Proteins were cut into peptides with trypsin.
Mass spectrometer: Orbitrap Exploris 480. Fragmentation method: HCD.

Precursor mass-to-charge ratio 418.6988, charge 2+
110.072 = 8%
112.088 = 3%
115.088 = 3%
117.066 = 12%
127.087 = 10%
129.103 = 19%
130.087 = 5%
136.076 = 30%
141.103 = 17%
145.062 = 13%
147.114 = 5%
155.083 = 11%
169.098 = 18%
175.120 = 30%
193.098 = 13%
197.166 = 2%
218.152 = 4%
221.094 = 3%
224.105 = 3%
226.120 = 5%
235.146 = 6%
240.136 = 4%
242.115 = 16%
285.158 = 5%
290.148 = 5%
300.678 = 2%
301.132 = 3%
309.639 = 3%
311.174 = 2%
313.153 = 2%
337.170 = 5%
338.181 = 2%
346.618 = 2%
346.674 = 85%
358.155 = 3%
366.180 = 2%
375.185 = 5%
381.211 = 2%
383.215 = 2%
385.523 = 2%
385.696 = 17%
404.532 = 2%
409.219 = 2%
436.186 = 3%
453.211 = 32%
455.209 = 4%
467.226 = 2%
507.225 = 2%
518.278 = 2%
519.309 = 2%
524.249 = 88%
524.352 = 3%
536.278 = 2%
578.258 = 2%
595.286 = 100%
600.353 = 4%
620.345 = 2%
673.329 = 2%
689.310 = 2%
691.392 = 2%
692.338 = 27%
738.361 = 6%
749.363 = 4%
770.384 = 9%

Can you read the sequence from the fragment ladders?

A precursor at m/z 418.6988 with charge 2+ means a neutral mass of 835.383 Da.

y series, reading in from the C-terminus, initial value water plus a proton (19.018):
y1 175.120: +156.102 = R
y2 290.148: +115.028 = D
y3 453.211: +163.063 = Y
y4 524.249: +71.038 = A
y5 595.286: +71.037 = A
y6 692.338: +97.052 = P
y7 749.363: +57.025 = G
Remaining mass between the last y ion and MH+: 87.03 = S

b ions in order from the N-terminus, measured from a proton (1.007):
b2 145.062: +144.055 = maybe G + S; order not shown
b3 242.115: +97.053 = P
b4 313.153: +71.038 = A

Match = SGPAAYDR, mass (calc.) = 835.382 Da.

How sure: secure
Peak labels:
y1 175.120
y2 290.148
y3 453.211
y4 524.249
y5 595.286
y6 692.338
y6^2+ 346.674
y7 749.363
y7^2+ 375.185
b2 145.062
b3 242.115
b4 313.153
y3-NH3 436.186
y4-NH3 507.225
y5-NH3 578.258
b3-H2O 224.105
b5-H2O 366.180
a2 117.066
a4 285.158
internal GP-CO 127.087
internal PA-CO 141.103
internal GP 155.083
internal PA 169.098
internal GPA 226.120
internal PAA 240.136
imm(R-NH3) 112.088
imm(Y) 136.076